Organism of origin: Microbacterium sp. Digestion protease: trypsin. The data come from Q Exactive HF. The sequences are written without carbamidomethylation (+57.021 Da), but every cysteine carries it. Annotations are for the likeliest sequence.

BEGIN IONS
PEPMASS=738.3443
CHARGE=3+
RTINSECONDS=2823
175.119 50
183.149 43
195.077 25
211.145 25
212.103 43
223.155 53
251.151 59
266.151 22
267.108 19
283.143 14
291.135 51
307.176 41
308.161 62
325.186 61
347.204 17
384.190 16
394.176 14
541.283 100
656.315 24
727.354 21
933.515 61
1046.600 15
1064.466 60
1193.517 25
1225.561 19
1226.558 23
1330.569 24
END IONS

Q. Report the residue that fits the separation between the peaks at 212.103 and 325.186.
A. Observed difference: 113.083. Matching residue: leucine or isoleucine (L/I). Residue mass: 113.084.

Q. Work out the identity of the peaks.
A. y1 +R = 175.119; y3 +AT = 347.204; y5 +GH = 541.283; y6 +D = 656.315; y7 +A = 727.354; y10 +SSY = 1064.466; y11 +E = 1193.517; y12 +H = 1330.569; b2 +NP = 212.103; b3 +L = 325.186; b2-NH3 = 195.077; b3-H2O = 307.176; b3-NH3 = 308.161; internal PL-CO = 183.149; internal PL = 211.145; internal HE = 267.108

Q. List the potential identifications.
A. NPLYFTFHESSYADGHATR (prob. 0.90)

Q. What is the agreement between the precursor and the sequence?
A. The calculated m/z is 738.3397, so the error is +6.2 ppm.

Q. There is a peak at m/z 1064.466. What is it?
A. The ion observed at m/z 1064.466 is y10. It represents the last 10 residues (SSYADGHATR), charge 1+.

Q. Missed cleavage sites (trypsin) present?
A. No.

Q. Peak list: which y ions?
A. y1, y3, y5, y6, y7, y10, y11 and y12.